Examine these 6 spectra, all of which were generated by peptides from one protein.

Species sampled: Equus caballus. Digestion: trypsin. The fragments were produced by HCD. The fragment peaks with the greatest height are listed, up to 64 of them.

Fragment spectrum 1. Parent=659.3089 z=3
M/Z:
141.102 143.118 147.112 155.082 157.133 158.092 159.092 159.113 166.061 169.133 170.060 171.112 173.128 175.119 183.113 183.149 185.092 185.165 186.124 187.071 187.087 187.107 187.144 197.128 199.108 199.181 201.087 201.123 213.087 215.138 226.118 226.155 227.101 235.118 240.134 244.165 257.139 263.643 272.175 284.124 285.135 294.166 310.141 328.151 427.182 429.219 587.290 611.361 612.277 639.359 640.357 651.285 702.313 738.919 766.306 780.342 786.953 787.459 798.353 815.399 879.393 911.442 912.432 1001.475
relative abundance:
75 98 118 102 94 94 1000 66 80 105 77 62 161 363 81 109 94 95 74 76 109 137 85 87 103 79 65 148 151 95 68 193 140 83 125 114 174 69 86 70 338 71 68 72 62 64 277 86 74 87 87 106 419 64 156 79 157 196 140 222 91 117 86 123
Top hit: HFPETWLWLDANM(+15.99)GSR
Confidence: almost certain
Peak identities:
y1-NH3	158.092
immonium W	159.092
y1	175.119
a2	257.139
b2	285.135
int. PET-H2O	310.141
int. PET	328.151
y6-CH4SO	587.290
b5	612.277
y6	651.285
y7-CH4SO	702.313
y7	766.306
b6-H2O	780.342
b6	798.353
y8-CH4SO	815.399
y8	879.393
b7	911.442
y9-CH4SO	1001.475

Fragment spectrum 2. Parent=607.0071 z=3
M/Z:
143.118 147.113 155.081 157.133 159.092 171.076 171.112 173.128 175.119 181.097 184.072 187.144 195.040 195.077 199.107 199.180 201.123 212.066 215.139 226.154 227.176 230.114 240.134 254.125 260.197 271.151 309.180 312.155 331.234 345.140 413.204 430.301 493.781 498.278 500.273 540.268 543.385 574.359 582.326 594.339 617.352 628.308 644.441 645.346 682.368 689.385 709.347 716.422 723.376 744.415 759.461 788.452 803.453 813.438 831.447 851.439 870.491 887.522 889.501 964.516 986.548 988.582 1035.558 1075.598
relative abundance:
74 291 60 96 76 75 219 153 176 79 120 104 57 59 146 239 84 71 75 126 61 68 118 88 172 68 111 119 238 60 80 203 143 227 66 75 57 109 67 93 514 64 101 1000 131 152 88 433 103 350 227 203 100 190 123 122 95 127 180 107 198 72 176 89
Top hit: NRLGGFVSTQDTIVALK
Confidence: almost certain
Peak identities:
y1	147.113
b2-NH3	254.125
y2	260.197
b2	271.151
y3	331.234
int. TQD	345.140
y4	430.301
b5	498.278
y5	543.385
a6	617.352
b6	645.346
a7	716.422
b7	744.415
y7	759.461
a8	803.453
b8-H2O	813.438
b8	831.447
y8-NH3	870.491
y8	887.522
y10	1075.598

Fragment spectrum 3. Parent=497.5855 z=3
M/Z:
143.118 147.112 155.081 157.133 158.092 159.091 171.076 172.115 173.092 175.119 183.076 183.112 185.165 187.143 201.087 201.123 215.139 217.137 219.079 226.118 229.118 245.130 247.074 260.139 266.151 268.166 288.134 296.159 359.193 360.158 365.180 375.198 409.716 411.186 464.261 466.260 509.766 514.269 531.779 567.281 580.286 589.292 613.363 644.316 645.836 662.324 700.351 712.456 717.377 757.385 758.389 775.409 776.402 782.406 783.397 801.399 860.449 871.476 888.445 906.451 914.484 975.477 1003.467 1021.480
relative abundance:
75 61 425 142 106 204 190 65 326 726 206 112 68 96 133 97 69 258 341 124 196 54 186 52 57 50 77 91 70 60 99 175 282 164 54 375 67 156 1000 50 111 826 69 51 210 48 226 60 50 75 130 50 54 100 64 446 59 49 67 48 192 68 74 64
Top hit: EALDMLTWRAER
Confidence: almost certain
Peak identities:
y1-NH3	158.092
immonium W	159.091
a2	173.092
y1	175.119
b2-H2O	183.076
int. LT-CO	187.143
b2	201.087
int. LD-CO	201.123
int. LT	215.139
int. ML-CO	217.137
int. DM-CO	219.079
int. LD	229.118
int. ML	245.130
int. DM	247.074
int. TW-CO	260.139
y4++	266.151
int. TW	288.134
b3-H2O	296.159
y5++	359.193
int. LDM	360.158
y3	375.198
y6++	409.716
b4-H2O	411.186
y7++	466.260
y4-NH3	514.269
y8++	531.779
y9-H2O++	580.286
y9++	589.292
y10++	645.836
y5-NH3	700.351
y5	717.377
y6-NH3	801.399
y7-NH3	914.484

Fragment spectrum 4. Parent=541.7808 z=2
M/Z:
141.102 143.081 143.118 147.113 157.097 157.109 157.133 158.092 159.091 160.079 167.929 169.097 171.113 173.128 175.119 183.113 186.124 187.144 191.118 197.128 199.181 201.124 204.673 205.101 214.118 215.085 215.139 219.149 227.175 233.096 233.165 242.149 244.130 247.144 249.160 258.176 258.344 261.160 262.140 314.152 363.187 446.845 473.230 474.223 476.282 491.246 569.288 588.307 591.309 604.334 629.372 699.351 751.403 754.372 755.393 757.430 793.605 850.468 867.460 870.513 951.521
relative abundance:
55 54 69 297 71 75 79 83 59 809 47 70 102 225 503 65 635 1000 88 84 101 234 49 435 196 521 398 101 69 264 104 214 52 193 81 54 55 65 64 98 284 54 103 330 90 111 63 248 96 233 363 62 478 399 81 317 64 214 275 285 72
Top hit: MTVFIQTDK
Confidence: almost certain
Peak identities:
y1	147.113
a2	205.101
b2-H2O	215.085
b2	233.096
y2-H2O	244.130
y2	262.140
b3-H2O	314.152
y3	363.187
y4-H2O	473.230
y4-NH3	474.223
y4	491.246
y5	604.334
y6	751.403
y7	850.468
y8	951.521

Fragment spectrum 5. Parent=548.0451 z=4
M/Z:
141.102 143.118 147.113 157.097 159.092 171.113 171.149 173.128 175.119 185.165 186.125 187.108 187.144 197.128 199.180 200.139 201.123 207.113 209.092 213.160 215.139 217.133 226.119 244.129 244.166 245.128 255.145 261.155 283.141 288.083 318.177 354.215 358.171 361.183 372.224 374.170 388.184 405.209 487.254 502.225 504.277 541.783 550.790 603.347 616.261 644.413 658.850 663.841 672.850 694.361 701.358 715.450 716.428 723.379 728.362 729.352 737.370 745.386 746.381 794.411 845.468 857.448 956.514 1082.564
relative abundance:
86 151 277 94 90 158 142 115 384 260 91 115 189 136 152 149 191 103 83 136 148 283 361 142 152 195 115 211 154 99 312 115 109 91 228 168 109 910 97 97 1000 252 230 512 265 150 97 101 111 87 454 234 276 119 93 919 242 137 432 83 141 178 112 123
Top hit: TRDENIKVGSPFELVVSGNK
Confidence: almost certain
Peak identities:
y1	147.113
int. VG	157.097
int. LV-CO	185.165
int. VS	187.108
int. LV	213.160
int. PF-CO	217.133
y2-NH3	244.129
int. PF	245.128
y2	261.155
y3	318.177
int. VSGN	358.171
int. KVGS	372.224
int. PFE	374.170
y4-NH3	388.184
y4	405.209
y5-NH3	487.254
b4	502.225
y5	504.277
b10-H2O++	541.783
b10++	550.790
y6	603.347
b5	616.261
b12-H2O++	663.841
b12++	672.850
a6	701.358
y7	716.428
b13-H2O++	728.362
b6	729.352
b13++	737.370
y8	845.468
b7	857.448
b8	956.514
b10-H2O	1082.564

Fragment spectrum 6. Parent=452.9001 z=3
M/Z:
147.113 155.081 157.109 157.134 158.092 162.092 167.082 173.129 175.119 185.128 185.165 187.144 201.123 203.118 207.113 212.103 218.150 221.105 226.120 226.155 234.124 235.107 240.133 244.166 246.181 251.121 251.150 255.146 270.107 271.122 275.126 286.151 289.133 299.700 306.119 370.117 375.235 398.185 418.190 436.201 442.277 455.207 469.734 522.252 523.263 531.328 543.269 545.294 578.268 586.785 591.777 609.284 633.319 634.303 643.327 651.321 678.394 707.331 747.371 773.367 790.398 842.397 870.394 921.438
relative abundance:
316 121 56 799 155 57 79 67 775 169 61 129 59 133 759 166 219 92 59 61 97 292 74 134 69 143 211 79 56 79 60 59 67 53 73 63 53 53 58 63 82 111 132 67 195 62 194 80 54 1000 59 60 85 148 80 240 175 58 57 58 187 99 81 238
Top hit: ALSFMRQGYQR
Confidence: almost certain
Peak identities:
y1-H2O	157.109
a2	157.134
y1-NH3	158.092
int. LS-CO	173.129
y1	175.119
b2	185.128
int. LS	201.123
int. SF-CO	207.113
int. SF	235.107
a3	244.166
y2-NH3	286.151
y7++	469.734
int. SFMR	522.252
y4	523.263
y8++	543.269
y9-NH3++	578.268
y9++	586.785
y10++	643.327
y5	651.321
y6-NH3	790.398
y7-NH3	921.438

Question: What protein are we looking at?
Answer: CD109 antigen (CD109, A0A3Q2H3X2).